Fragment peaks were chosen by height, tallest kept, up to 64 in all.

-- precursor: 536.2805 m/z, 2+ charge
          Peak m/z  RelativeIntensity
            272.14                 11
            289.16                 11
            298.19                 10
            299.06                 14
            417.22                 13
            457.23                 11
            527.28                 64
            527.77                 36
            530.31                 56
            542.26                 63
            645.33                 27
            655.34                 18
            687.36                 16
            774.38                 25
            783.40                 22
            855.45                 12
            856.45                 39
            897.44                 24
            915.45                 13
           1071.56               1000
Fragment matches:
y2-NH3+: 272.14
y2+: 289.16
b2+: 298.19
y3+: 417.22
y7-NH3++: 457.23
parent-H2O++: 527.28
parent-NH3++: 527.77
y4+: 530.31
b4+: 542.26
y5+: 645.33
b5+: 655.34
y6+: 774.38
b6+: 783.40
b7+: 897.44
parent+: 1071.56
Candidate peptides:
1) [Formyl]-IREDLQNR (fair)
Observed mass: 1070.546 Da

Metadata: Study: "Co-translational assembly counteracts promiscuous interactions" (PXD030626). Sampled organism(s): Saccharomyces cerevisiae. Recorded for this sample: material: affinity pull-down eluate. Peptides were generated by digestion with trypsin. Tandem mass spectra were obtained on Orbitrap Fusion Lumos. These are deconvoluted peaks, so an ion of higher charge, the precursor included, can appear at its 1+ m/z.